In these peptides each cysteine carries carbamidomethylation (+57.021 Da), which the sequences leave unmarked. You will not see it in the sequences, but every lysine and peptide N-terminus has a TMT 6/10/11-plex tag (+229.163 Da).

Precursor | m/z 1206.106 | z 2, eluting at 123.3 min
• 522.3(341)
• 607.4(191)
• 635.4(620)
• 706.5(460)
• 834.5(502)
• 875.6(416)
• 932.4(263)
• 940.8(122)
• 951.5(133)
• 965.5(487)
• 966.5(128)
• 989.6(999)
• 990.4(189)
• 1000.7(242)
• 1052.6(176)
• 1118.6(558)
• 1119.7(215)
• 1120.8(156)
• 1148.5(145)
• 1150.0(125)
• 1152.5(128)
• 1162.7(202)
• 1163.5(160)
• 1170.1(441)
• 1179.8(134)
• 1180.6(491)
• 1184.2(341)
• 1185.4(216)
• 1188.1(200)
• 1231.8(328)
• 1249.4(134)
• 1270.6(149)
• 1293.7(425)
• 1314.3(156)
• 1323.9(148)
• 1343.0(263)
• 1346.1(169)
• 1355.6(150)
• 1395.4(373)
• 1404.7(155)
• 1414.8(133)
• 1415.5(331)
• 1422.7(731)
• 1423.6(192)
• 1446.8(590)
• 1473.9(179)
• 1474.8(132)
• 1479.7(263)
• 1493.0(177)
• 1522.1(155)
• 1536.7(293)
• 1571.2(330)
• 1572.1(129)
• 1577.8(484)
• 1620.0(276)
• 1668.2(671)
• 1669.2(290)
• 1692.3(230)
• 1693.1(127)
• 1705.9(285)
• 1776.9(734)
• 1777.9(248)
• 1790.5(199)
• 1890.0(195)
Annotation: y9 875.6; y10 932.4; y11 989.6; y12 1118.6; y13 1231.8; y15 1446.8; y16 1577.8; y17 1705.9; y18 1776.9; y19 1890.0; b2 522.3; b3 635.4; b4 706.5; b5 834.5; b6 965.5; b7 1052.6; b8 1180.6; b9 1293.7; b10 1422.7; b11 1479.7; b12 1536.7; b15 1777.9; b8-H2O 1162.7; b10-H2O 1404.7; a3 607.4; a8 1152.5; b6 isotope 966.5; y11 isotope 990.4; y12 isotope 1119.7; b10 isotope 1423.6
Peptide call: EYIAQMSQLEGGPGSTTISGR
Est. probability: 99%
Theoretical neutral mass: 2410.2001 Da; Explained intensity: 61%; Backbone bonds with an ion: 12 of 20; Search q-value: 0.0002; Taxon: Homo sapiens; Precursor neutral mass: 2410.197 Da

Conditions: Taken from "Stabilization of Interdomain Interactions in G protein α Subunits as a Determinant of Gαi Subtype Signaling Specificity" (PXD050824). Sample origin: Homo sapiens. Protease for the digest: trypsin. The spectra come from Orbitrap Fusion, and fragmentation was by CID. Expect fragment mass errors of up to 0.5 m/z.